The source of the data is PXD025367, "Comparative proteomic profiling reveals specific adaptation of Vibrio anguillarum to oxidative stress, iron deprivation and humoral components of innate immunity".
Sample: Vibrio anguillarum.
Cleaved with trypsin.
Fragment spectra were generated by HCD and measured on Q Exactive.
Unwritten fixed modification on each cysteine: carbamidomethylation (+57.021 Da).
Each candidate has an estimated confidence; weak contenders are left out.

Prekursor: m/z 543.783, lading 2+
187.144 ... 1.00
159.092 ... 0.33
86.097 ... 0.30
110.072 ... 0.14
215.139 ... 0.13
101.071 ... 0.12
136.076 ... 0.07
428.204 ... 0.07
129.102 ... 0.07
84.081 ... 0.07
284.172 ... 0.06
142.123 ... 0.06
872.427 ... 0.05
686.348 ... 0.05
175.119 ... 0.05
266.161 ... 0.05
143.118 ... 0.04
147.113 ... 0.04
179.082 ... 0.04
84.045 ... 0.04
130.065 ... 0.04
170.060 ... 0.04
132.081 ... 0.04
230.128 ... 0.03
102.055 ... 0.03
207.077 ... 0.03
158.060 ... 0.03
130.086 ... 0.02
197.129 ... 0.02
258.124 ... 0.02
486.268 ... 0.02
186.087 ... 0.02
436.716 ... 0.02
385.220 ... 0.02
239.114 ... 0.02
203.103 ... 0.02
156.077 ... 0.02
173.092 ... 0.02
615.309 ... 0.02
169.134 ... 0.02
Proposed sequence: TIWAETTHK
Confidence in the match: 0.99
Elemental formula: C49H75N13O15 | Theoretical neutral mass: 1085.5506 Da | Backbone bonds with an ion: 7 of 8 | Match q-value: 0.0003 | Protein: Phosphoribosylformylglycinamidine synthase (purL, A0AAW4AUM6) | Species: Vibrio anguillarum
Peak annotations: y1 at 147.11; y2 at 284.17; y3 at 385.22; y4 at 486.27; y5 at 615.31; y6 at 686.35; y7 at 872.43; y7^2 at 436.72; b2 at 215.14; y1-H2O at 129.10; y1-NH3 at 130.09; y2-H2O at 266.16; y7-NH3^2 at 428.20; b2-H2O at 197.13; a2 at 187.14; internal TT at 203.10; internal WA-CO at 230.13; internal TH at 239.11; internal WA at 258.12; E-H2O immonium at 84.05; K-NH3 immonium at 84.08; L/I immonium at 86.10; E immonium at 102.06; H immonium at 110.07; W immonium at 159.09